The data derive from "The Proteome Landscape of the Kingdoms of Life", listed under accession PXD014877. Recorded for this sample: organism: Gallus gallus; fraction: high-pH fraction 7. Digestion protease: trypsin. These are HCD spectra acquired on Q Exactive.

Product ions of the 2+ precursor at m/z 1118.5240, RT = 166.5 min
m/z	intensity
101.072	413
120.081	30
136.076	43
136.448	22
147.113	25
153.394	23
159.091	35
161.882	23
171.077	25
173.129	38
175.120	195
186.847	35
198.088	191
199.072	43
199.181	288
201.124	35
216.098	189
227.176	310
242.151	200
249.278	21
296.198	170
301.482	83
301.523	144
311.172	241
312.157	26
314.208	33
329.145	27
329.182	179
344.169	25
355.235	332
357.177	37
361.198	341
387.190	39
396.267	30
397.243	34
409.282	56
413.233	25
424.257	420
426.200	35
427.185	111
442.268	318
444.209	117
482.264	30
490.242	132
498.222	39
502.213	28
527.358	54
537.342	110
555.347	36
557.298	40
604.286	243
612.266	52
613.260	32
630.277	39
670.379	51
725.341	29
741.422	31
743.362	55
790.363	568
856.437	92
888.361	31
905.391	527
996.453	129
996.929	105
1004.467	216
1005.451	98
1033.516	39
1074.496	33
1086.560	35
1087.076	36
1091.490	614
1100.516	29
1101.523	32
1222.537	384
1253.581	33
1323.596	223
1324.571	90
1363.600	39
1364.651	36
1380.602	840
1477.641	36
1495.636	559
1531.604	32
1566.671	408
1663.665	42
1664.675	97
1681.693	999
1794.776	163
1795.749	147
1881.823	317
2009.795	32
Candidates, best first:
- ILQSIDADGTMSVDWNEWR, probability 0.99
Share of listed intensity explained: 83%
Cleavages seen: 17 of 18
Protein match: Solute carrier family 25 member 24 (SLC25A24, A0A8V0Y723)
Observed mass: 2235.033 Da
Residues whose order the peaks leave open: none
Peak identities: y1 (175.120), y2 (361.198), y3 (490.242), y4 (604.286), y5 (790.363), y6 (905.391), y7 (1004.467), y8 (1091.490), y9 (1222.537), y10 (1323.596), y11 (1380.602), y12 (1495.636), y13 (1566.671), y14 (1681.693), y15 (1794.776), y16 (1881.823), y17 2+ (1005.451), b2 (227.176), b3 (355.235), b4 (442.268), b5 (555.347), b6 (670.379), b7 (741.422), b8 (856.437), y2-NH3 (344.169), y6-NH3 (888.361), y12-H2O (1477.641), y14-H2O (1663.665), y14-NH3 (1664.675), y17-NH3 2+ (996.929), b4-H2O (424.257), b5-H2O (537.342), a2 (199.181), a5 (527.358), SI-CO internal (173.129), QS-H2O internal (198.088), SI internal (201.124), QS internal (216.098), LQ internal (242.151), LQS-H2O internal (311.172), LQS internal (329.182), SIDA internal (387.190), QSID internal (444.209), Imm-Q (101.072), Imm-W (159.091)